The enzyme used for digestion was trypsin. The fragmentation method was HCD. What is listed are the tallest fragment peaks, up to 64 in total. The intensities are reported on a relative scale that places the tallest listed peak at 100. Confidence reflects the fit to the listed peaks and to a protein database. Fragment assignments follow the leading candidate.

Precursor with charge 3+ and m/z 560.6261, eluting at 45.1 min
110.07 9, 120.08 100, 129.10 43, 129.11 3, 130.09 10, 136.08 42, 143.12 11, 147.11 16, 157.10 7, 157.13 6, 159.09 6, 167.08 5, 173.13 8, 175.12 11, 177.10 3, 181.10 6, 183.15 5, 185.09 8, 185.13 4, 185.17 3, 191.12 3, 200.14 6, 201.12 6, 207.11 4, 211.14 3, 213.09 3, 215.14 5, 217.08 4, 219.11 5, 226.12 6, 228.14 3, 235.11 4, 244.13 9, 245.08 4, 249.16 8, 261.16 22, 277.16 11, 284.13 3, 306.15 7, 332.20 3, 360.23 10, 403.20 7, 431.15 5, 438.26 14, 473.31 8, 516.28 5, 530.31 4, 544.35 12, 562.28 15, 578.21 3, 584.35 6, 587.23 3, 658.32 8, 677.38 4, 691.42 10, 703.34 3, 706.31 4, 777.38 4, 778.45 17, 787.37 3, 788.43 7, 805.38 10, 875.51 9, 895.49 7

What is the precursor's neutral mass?
Computed: 1678.856 Da. Method: (m/z − 1.00728) × 3.

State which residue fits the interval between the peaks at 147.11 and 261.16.
Gap of 114.05 observed, consistent with residue mass 114.04 for asparagine (N).

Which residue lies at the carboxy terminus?
Lysine (K)

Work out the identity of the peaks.
imm(F)	120.08
y1-18	129.10
y1-17	130.09
y1	147.11
PS-28 internal	157.10
AL-28 internal	157.13
PS-18 internal	167.08
PS internal	185.09
AL internal	185.13
FA-28 internal	191.12
SF-28 internal	207.11
b2-17	211.14
DE-28 internal	217.08
FA internal	219.11
SF internal	235.11
y2-17	244.13
DE internal	245.08
y2	261.16
SFA internal	306.15
y3	360.23
PSFA internal	403.20
y8^2+	438.26
y4	473.31
PSFAL internal	516.28
y5	544.35
y6	691.42
a7	777.38
y7	778.45
b7-18	787.37
b7	805.38
y8	875.51

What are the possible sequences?
#1 VKDEEGFPSFALVNK: confident, 99%

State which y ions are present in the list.
y1, y2, y3, y4, y5, y6, y7 and y8.

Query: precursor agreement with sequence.
Calculated m/z: 560.6262; error: -0.1 ppm.

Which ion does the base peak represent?
It is imm(F) at m/z 120.08: the immonium ion of phenylalanine.